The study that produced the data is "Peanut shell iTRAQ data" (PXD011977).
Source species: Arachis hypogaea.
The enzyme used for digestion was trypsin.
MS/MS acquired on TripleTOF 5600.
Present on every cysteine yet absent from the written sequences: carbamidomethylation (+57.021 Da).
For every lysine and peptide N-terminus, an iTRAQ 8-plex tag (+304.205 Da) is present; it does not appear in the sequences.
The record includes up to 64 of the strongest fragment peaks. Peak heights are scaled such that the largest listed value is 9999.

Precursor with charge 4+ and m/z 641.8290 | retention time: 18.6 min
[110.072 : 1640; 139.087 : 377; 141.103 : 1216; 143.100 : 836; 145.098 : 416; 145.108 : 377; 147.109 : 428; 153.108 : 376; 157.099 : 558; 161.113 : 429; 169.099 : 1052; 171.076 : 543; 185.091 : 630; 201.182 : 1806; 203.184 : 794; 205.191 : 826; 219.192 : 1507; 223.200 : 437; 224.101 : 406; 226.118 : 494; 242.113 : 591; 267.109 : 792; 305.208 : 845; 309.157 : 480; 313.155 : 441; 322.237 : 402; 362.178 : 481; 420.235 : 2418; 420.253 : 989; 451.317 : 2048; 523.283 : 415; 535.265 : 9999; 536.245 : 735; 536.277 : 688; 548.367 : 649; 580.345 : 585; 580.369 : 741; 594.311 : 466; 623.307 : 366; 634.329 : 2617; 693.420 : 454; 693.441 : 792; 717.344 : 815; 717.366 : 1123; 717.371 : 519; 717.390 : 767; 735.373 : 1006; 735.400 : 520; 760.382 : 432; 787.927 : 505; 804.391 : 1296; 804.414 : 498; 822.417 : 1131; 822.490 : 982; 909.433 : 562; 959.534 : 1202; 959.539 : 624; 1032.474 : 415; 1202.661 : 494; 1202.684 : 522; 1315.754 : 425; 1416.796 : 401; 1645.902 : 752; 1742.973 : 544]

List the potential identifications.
{"DDVTSPAGTTISGVHELEK": "near certain"}

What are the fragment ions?
535.265 [b2] | 634.329 [b3] | 420.235 [b1] | 451.317 [y1] | 110.072 [imm H] | 822.417 [b5] | 735.373 [b4] | 822.490 [y4] | 267.109 [internal HE] | 693.441 [y3] | 1645.902 [y13] | 580.369 [y2] | 185.091 [internal SP] | 959.539 [y5] | 1742.973 [y14] | 717.371 [b4-H2O] | 787.927 [y12 2+] | 804.414 [b5-H2O] | 226.118 [internal PAG] | 1202.661 [y8] | 1315.754 [y9] | 1416.796 [y10]